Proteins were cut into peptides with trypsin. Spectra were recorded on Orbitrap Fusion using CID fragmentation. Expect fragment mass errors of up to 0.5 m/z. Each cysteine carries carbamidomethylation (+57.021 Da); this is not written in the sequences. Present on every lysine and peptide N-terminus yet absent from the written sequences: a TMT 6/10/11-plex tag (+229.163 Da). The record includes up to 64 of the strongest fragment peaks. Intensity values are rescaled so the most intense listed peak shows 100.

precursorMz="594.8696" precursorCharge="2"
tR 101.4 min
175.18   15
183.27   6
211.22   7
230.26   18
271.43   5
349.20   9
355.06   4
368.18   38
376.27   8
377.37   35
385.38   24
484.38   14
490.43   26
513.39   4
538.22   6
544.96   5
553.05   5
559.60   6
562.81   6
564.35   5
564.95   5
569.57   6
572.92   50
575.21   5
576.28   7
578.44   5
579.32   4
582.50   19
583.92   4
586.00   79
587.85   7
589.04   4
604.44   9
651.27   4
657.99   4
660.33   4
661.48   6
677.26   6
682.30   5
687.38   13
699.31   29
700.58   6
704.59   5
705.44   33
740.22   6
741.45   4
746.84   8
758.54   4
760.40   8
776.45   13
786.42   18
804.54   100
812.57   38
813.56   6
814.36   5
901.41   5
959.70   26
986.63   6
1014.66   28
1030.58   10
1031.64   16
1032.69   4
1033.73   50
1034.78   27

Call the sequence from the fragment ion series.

The precursor at m/z 594.8696, charge 2+, has a neutral mass of 1187.725 Da.

With water plus a proton (19.018) as the starting point, the y ladder from the C-terminus reads:
y1 175.18: +156.16 = R
y3 385.38: +210.20 = perhaps L/I + P (order unknown)
y4 484.38: +99.00 = V
y ion 812.57: +328.19 = a gap (residues unknown)
The gap from the last y ion to the whole peptide (MH+) is 376.16, which corresponds to F with the terminal +229.16

Series: b; read from: N-terminus; start: a proton (1.007):
b1 377.37: +376.36 = F with the terminal +229.16
b2 490.43: +113.06 = L/I
b3 604.44: +114.01 = N
b4 705.44: +101.00 = T
b5 804.54: +99.10 = V
b7 1014.66: +210.12 = perhaps L/I + P (order unknown)
Mass difference, last b ion to MH+ minus H2O: 156.06 = R

The steps fix FLNTV[gap 210.12]R, where a mass stands for residues that they leave open. Leu and Ile weigh the same, so both are written L.

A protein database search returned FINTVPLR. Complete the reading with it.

210.12 Da is PL, whose residues add up to 210.137.
Calculated mass 1187.723 Da; observed 1187.725 Da.

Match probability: 0.99
Peak assignments:
| m/z | ion |
|---|---|
| 175.18 | y1 |
| 349.20 | a1 |
| 377.37 | b1 |
| 385.38 | y3 |
| 484.38 | y4 |
| 490.43 | b2 |
| 586.00 | precursor-H2O 2+ |
| 604.44 | b3 |
| 687.38 | b4-H2O |
| 705.44 | b4 |
| 804.54 | b5 |
| 812.57 | y7 |
| 813.56 | y7 isotope |
| 986.63 | a7 |
| 1014.66 | b7 |